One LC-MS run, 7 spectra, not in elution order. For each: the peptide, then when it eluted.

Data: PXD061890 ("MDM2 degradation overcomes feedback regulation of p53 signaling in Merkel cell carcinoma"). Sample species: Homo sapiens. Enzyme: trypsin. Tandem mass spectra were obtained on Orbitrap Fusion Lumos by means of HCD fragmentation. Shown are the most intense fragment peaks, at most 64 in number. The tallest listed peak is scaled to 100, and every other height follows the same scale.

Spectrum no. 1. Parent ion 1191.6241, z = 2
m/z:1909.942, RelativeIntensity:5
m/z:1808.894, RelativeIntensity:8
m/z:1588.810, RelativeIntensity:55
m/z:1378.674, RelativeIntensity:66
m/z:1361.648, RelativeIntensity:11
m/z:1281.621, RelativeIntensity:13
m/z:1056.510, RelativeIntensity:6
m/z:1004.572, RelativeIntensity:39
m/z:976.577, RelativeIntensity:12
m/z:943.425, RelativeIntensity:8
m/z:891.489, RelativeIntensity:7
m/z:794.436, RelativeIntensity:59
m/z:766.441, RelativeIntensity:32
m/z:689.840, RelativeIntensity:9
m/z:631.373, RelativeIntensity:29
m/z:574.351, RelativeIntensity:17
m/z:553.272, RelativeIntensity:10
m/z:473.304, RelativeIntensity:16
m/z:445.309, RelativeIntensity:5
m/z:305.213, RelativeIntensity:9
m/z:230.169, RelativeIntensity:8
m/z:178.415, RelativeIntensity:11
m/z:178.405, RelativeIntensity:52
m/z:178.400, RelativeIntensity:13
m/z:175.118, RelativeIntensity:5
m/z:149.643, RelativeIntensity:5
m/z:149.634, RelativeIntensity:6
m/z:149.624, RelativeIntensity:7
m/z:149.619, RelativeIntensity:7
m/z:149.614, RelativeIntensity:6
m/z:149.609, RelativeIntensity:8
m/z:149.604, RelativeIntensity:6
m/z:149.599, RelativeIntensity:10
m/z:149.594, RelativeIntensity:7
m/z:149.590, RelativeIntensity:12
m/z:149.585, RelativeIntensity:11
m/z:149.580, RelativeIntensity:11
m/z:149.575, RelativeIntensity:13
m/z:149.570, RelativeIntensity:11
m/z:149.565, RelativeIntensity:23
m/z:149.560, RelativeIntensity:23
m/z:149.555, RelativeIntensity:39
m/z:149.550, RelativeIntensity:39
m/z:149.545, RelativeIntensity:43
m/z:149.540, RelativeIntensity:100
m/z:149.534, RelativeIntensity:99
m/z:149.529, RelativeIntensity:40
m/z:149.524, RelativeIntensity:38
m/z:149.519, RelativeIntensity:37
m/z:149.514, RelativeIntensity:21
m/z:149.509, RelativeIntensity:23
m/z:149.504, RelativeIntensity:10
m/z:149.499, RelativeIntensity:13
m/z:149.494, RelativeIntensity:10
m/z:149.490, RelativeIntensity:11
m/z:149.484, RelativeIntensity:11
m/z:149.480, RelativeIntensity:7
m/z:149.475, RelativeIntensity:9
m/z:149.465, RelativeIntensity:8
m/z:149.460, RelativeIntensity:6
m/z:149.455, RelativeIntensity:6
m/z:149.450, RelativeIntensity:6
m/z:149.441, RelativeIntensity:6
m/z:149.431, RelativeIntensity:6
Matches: {"(tmtpro)-PATGYPLPPQIFNESQYR": "high"}
Ions assigned:
  175.118 y1
  553.272 y4
  943.425 y7
  1056.510 y8
  1281.621 y10
  1378.674 y11
  689.840 y11 2+
  1588.810 y13
  1808.894 y15
  1909.942 y16
  473.304 b2
  574.351 b3
  631.373 b4
  794.436 b5
  891.489 b6
  1004.572 b7
  1361.648 y11-NH3
  445.309 a2
  766.441 a5
  976.577 a7
  305.213 cleaved tag
Recorded at 61.5 min

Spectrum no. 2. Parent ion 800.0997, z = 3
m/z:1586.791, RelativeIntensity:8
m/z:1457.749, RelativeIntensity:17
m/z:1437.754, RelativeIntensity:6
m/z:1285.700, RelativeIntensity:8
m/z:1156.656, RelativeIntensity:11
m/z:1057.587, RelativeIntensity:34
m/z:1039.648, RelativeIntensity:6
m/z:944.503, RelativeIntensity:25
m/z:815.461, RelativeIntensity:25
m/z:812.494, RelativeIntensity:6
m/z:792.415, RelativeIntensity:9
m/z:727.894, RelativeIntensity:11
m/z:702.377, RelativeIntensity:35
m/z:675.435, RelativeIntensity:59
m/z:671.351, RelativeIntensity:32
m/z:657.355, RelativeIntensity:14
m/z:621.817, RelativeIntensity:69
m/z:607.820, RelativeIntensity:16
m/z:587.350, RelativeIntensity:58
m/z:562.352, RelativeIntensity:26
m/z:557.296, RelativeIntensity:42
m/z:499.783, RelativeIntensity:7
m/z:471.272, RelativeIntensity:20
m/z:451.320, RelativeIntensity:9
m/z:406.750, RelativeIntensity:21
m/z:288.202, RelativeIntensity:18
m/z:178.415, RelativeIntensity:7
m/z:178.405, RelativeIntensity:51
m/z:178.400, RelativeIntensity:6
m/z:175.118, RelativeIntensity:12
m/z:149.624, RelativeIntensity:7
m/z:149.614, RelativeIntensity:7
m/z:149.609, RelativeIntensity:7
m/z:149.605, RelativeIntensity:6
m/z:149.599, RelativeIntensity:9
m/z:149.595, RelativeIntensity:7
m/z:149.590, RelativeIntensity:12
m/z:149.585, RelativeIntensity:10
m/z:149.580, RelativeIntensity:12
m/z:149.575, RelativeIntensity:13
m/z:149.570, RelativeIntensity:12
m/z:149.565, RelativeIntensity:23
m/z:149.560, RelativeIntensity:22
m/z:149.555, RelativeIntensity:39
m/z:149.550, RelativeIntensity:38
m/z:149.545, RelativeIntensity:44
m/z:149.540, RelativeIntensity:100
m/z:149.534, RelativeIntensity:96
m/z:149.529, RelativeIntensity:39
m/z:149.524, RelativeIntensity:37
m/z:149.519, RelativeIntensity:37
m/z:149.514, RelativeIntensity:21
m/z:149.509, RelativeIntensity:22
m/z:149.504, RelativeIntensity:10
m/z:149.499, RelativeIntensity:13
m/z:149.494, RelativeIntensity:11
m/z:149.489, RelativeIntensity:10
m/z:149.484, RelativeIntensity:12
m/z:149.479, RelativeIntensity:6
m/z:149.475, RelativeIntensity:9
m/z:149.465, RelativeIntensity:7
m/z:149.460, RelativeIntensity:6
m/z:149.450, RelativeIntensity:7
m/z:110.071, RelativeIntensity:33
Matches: {"(tmtpro)-SGLLHEGDEVLEIN(deam)GIEIR": "high"}
Ions assigned:
  175.118 y1
  288.202 y2
  587.350 y5
  702.377 y6
  815.461 y7
  944.503 y8
  1057.587 y9
  1156.656 y10
  1285.700 y11
  1457.749 y13
  1586.791 y14
  562.352 b3
  675.435 b4
  812.494 b5
  406.750 b5 2+
  471.272 b6 2+
  499.783 b7 2+
  557.296 b8 2+
  621.817 b9 2+
  671.351 b10 2+
  727.894 b11 2+
  792.415 b12 2+
  110.071 H immonium
Recorded at 64.4 min

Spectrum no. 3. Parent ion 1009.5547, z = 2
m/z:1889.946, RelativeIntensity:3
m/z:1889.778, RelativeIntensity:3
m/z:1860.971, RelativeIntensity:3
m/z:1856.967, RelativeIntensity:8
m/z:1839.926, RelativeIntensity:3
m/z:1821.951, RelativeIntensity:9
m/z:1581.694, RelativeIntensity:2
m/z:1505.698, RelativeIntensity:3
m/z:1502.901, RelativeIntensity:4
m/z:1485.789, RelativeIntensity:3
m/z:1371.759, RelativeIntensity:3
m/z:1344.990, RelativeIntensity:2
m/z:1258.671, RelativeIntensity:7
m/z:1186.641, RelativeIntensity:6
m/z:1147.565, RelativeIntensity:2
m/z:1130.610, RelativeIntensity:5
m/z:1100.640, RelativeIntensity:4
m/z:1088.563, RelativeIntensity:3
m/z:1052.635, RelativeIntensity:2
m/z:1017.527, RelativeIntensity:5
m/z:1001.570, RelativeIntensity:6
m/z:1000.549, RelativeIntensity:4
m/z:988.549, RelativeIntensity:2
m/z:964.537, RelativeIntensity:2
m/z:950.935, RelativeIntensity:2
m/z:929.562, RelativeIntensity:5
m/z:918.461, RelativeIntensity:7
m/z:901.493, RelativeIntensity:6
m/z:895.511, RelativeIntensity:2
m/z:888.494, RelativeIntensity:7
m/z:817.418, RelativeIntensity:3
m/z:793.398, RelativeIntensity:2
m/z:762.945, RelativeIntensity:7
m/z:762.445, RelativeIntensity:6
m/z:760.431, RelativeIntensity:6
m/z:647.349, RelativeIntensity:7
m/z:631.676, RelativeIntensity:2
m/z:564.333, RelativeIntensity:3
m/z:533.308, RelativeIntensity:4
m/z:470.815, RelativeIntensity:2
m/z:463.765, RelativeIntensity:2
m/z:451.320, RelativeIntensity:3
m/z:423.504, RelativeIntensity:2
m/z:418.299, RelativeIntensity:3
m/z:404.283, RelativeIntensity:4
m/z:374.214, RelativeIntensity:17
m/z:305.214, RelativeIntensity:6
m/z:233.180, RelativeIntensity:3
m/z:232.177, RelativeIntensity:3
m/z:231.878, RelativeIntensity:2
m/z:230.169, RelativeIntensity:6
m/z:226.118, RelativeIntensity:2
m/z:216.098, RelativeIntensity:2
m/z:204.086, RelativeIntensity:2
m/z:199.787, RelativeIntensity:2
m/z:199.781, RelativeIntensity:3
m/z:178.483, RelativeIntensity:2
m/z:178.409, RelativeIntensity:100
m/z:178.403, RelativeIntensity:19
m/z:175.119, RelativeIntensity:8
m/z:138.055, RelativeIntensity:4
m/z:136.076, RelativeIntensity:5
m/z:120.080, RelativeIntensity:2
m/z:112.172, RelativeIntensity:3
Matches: {"(tmtpro)-PMNIQLVTSQIDAQR": "high"}
Ions assigned:
  175.119 y1
  374.214 y3
  817.418 y7
  918.461 y8
  1017.527 y9
  1130.610 y10
  1258.671 y11
  1371.759 y12
  1485.789 y13
  533.308 b2
  647.349 b3
  760.431 b4
  888.494 b5
  1001.570 b6
  1100.640 b7
  1000.549 parent-H2O 2+
  305.214 cleaved tag
Recorded at 56.2 min

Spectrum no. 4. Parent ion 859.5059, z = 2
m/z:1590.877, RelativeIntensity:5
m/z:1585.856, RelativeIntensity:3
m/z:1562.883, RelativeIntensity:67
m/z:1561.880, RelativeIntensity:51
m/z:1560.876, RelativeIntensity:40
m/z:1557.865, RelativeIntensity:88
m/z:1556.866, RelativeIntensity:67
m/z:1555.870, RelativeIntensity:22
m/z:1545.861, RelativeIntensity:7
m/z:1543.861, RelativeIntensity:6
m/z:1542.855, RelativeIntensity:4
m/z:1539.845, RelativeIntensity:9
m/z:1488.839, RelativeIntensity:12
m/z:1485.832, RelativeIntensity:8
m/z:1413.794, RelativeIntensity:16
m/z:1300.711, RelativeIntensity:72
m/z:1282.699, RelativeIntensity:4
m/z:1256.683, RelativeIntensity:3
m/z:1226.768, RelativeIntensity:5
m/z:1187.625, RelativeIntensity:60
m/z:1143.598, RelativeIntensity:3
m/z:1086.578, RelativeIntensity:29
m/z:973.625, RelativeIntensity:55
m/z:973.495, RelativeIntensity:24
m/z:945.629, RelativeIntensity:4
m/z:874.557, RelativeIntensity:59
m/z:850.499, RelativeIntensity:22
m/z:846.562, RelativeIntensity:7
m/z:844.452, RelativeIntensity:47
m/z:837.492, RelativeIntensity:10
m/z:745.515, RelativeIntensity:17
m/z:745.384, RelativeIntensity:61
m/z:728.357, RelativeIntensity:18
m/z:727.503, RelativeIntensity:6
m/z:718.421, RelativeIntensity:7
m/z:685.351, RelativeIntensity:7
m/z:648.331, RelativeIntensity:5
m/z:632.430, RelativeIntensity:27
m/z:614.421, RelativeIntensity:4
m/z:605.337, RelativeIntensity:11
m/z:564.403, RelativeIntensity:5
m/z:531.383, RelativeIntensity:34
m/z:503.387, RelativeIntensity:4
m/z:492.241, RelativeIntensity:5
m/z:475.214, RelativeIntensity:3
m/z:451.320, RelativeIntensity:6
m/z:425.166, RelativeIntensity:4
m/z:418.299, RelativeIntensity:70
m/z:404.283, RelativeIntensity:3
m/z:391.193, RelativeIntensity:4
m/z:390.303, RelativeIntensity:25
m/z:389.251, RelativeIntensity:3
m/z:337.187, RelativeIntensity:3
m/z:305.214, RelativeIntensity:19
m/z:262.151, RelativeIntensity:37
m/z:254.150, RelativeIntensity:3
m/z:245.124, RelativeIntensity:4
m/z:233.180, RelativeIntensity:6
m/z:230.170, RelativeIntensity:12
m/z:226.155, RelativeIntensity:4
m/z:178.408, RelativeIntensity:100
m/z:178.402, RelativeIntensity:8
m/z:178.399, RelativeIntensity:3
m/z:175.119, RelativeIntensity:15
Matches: {"(tmtpro)-LLTLEVPGVTESR": "high"}
Ions assigned:
  175.119 y1
  262.151 y2
  391.193 y3
  492.241 y4
  648.331 y6
  745.384 y7
  844.452 y8
  973.495 y9
  1086.578 y10
  1187.625 y11
  1300.711 y12
  418.299 b1
  531.383 b2
  632.430 b3
  745.515 b4
  874.557 b5
  973.625 b6
  1226.768 b9
  245.124 y2-NH3
  475.214 y4-NH3
  728.357 y7-NH3
  1282.699 y12-H2O
  614.421 b3-H2O
  727.503 b4-H2O
  390.303 a1
  503.387 a2
  846.562 a5
  945.629 a6
  850.499 parent-H2O 2+
  254.150 int. VPG
  305.214 cleaved tag
Recorded at 71.6 min

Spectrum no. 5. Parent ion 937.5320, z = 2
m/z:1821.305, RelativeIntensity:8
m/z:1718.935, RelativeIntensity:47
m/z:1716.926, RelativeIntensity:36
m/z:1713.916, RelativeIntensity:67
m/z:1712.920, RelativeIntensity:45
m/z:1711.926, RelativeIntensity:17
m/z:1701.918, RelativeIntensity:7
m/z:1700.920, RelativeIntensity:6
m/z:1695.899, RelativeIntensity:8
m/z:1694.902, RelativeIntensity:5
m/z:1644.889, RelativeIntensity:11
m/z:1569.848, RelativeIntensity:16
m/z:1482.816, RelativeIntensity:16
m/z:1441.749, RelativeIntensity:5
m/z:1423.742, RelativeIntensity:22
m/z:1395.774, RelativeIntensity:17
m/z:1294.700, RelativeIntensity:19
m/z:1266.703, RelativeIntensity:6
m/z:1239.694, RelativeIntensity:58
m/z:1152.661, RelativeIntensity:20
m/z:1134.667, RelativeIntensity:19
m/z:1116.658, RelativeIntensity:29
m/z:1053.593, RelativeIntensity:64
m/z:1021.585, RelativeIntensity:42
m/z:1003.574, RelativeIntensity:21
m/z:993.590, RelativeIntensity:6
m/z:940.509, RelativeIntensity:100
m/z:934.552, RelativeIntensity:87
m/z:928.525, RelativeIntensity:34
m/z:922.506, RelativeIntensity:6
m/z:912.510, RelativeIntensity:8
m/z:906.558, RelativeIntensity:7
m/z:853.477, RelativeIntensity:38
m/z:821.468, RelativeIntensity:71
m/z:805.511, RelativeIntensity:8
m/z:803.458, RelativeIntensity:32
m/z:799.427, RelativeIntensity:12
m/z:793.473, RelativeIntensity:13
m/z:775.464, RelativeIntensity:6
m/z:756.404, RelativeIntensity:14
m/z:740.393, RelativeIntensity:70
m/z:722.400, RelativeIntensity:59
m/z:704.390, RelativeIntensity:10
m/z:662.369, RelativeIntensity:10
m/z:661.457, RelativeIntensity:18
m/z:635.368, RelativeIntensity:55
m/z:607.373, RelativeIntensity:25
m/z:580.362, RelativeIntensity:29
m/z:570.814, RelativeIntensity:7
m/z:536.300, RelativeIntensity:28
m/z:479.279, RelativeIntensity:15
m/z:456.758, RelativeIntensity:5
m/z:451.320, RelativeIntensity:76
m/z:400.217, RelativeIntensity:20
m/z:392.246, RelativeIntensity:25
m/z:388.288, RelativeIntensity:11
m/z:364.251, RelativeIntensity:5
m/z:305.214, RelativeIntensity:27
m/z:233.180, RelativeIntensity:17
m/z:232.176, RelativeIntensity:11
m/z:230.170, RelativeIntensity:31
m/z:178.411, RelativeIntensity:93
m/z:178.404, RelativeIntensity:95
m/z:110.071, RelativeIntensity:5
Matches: {"(tmtpro)-SSGVSVLSLC(cam)EK(tmtpro)": "high"}
Ions assigned:
  451.320 y1
  580.362 y2
  740.393 y3
  853.477 y4
  940.509 y5
  1053.593 y6
  1152.661 y7
  1239.694 y8
  1395.774 y10
  1482.816 y11
  392.246 b1
  479.279 b2
  536.300 b3
  635.368 b4
  722.400 b5
  821.468 b6
  934.552 b7
  1021.585 b8
  1134.667 b9
  1294.700 b10
  1423.742 b11
  922.506 y5-H2O
  704.390 b5-H2O
  803.458 b6-H2O
  1003.574 b8-H2O
  1116.658 b9-H2O
  364.251 a1
  607.373 a4
  793.473 a6
  906.558 a7
  993.590 a8
  1266.703 a10
  928.525 parent-H2O 2+
  305.214 cleaved tag
Recorded at 40.8 min

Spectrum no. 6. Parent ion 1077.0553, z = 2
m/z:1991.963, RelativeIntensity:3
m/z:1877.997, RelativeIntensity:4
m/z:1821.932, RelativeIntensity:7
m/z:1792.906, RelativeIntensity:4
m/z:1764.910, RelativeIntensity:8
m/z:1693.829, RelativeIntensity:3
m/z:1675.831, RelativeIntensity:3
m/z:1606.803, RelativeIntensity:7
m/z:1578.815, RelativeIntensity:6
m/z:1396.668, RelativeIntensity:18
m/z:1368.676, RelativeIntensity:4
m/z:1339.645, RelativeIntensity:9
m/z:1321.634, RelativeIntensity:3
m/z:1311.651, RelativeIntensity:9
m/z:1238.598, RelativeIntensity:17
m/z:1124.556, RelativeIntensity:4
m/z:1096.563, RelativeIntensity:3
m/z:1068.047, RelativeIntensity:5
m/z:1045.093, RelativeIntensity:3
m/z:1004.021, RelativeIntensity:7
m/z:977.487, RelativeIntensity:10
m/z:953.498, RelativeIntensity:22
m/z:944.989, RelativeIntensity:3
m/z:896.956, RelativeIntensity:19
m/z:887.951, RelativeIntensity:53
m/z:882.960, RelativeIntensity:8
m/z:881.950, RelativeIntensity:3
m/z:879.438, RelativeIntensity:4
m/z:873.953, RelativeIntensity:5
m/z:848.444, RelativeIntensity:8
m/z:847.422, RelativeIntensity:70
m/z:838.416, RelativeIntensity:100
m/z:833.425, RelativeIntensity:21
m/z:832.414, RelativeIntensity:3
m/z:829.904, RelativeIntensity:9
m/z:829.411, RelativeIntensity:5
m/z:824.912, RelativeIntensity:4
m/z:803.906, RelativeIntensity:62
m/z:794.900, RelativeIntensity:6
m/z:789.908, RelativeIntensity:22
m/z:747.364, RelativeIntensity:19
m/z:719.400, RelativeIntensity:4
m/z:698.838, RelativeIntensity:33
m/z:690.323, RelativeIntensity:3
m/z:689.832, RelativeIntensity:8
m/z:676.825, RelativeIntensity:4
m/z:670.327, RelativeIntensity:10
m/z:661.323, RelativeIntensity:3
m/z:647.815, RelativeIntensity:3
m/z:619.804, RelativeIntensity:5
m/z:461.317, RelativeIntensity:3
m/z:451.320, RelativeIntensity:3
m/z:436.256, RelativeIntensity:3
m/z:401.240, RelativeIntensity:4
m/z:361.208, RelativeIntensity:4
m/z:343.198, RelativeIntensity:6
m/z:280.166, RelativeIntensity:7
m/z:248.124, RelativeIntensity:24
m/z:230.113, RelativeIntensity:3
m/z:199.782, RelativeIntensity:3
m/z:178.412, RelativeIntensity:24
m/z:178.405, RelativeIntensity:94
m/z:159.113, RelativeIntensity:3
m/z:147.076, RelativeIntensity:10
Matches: {"(tmtpro)-REEEEFNTGPLSVLTQ": "high"}
Ions assigned:
  147.076 y1
  248.124 y2
  361.208 y3
  461.317 b1
  719.400 b3
  848.444 b4
  977.487 b5
  1124.556 b6
  1238.598 b7
  1339.645 b8
  670.327 b8 2+
  1396.668 b9
  698.838 b9 2+
  747.364 b10 2+
  1606.803 b11
  803.906 b11 2+
  1693.829 b12
  847.422 b12 2+
  1792.906 b13
  896.956 b13 2+
  953.498 b14 2+
  1004.021 b15 2+
  230.113 y2-H2O
  343.198 y3-H2O
  1321.634 b8-H2O
  661.323 b8-H2O 2+
  689.832 b9-H2O 2+
  690.323 b9-NH3 2+
  794.900 b11-H2O 2+
  1675.831 b12-H2O
  838.416 b12-H2O 2+
  887.951 b13-H2O 2+
  944.989 b14-NH3 2+
  1096.563 a6
  1311.651 a8
  1368.676 a9
  1578.815 a11
  1764.910 a13
  1068.047 parent-H2O 2+
  401.240 int. SVLT
Recorded at 57.7 min

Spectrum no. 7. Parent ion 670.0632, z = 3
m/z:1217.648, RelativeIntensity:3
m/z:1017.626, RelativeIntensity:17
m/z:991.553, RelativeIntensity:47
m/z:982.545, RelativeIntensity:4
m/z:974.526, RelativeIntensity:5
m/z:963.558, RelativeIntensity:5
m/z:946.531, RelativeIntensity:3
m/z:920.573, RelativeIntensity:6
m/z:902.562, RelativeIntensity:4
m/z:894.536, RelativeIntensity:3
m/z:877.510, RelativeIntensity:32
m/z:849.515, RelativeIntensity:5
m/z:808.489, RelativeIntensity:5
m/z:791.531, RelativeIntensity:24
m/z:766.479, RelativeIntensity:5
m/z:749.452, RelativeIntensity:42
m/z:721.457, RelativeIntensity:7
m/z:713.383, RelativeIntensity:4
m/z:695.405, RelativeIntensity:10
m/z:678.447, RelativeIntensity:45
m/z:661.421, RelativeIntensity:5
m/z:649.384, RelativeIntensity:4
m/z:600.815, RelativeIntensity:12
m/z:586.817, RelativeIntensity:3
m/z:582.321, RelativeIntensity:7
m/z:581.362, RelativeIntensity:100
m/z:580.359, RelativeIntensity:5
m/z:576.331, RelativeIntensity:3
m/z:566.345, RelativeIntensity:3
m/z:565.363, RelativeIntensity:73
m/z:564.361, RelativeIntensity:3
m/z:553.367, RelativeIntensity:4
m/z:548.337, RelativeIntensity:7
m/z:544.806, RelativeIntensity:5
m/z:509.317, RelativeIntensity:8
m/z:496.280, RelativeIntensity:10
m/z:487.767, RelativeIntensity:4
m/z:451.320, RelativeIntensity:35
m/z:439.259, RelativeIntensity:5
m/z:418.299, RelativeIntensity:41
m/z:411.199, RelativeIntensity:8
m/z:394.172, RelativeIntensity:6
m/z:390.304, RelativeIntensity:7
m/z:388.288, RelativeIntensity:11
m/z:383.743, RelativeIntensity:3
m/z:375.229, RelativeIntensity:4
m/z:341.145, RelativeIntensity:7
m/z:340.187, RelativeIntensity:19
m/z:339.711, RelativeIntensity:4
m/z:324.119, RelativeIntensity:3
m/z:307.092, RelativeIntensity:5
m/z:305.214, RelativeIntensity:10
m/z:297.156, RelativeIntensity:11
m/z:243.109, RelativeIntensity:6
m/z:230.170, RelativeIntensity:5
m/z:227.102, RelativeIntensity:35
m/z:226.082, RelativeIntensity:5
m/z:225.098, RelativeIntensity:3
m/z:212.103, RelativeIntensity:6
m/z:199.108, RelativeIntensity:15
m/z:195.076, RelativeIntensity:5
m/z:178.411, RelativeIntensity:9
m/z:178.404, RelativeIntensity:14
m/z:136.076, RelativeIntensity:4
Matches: {"(tmtpro)-IYPAQNPELLNK(tmtpro)": "high"}
Ions assigned:
  451.320 y1
  565.363 y2
  678.447 y3
  791.531 y4
  920.573 y5
  1017.626 y6
  509.317 y6 2+
  418.299 b1
  581.362 b2
  749.452 b4
  877.510 b5
  991.553 b6
  1217.648 b8
  548.337 y2-NH3
  661.421 y3-NH3
  902.562 y5-H2O
  974.526 b6-NH3
  390.304 a1
  553.367 a2
  721.457 a4
  849.515 a5
  963.558 a6
  199.108 int. PE-CO
  212.103 int. NP
  227.102 int. PE
  243.109 int. QN
  297.156 int. PAQ
  340.187 int. PEL
  341.145 int. NPE
  411.199 int. PAQN
  136.076 Y immonium
  305.214 cleaved tag
Recorded at 42.7 min